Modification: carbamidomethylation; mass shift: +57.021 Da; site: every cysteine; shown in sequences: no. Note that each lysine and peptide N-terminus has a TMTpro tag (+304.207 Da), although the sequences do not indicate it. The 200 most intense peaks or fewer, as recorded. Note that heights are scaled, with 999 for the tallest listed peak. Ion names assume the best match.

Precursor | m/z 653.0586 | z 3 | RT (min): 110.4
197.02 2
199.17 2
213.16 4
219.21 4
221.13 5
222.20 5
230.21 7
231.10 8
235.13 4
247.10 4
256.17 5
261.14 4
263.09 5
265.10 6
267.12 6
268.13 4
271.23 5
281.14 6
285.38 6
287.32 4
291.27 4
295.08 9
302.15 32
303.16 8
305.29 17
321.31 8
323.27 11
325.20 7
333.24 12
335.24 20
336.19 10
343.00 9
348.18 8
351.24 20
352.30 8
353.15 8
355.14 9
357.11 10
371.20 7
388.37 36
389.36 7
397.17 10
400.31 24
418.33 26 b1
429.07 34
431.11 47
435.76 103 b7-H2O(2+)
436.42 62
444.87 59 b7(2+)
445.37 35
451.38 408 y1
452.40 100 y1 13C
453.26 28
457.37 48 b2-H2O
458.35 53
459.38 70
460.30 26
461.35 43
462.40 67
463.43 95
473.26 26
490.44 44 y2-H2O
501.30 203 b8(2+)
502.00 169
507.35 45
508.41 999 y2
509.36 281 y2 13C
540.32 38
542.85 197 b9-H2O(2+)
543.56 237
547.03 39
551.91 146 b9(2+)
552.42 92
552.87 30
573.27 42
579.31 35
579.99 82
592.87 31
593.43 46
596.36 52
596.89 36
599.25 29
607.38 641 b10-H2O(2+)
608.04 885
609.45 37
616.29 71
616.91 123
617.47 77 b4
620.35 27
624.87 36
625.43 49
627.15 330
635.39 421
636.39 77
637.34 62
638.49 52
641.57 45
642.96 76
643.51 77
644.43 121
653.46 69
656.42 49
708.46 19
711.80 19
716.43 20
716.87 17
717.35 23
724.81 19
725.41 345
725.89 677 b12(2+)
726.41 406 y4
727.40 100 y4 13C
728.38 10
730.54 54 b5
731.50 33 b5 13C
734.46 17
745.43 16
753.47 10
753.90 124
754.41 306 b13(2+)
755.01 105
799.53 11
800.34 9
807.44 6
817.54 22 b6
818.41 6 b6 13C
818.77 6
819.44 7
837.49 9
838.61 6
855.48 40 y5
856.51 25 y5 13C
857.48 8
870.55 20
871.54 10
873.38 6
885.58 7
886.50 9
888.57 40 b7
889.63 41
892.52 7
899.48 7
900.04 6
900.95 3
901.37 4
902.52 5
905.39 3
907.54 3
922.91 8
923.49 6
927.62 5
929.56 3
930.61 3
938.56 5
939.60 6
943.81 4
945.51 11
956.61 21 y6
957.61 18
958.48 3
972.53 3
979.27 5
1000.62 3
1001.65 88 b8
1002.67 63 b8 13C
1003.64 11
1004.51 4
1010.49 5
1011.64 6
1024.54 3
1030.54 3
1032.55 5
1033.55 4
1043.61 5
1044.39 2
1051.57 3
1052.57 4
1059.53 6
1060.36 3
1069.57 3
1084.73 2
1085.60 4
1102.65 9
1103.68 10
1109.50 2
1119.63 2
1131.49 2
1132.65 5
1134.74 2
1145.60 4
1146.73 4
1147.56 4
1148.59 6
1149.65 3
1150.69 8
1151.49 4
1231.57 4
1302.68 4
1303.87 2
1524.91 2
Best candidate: IGAALSALTEAFGK
Assignment confidence: 99%
Monoisotopic mass: 1956.1541 Da; Precursor error: -0.1 ppm; Explained intensity: 48%; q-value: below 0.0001; Source protein: Futalosine hydrolase (mqnB, A0A291QB19); Species: Streptomyces formicae; Neutral mass: 1956.154 Da; Order not fixed by the main ion series: G2-A4, A11-F12

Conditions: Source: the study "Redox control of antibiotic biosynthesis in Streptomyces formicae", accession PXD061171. Organism(s): Streptomyces formicae. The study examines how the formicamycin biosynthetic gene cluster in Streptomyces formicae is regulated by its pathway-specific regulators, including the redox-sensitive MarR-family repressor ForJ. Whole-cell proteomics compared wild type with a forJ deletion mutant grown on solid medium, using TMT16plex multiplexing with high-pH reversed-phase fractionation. Conditions of this sample: material: whole-cell biomass; medium: SFM agar; time: 5 days growth. Digestion was done with trypsin. Instrument = Orbitrap Eclipse; fragmentation = CID. Fragment tolerance: 0.5 m/z.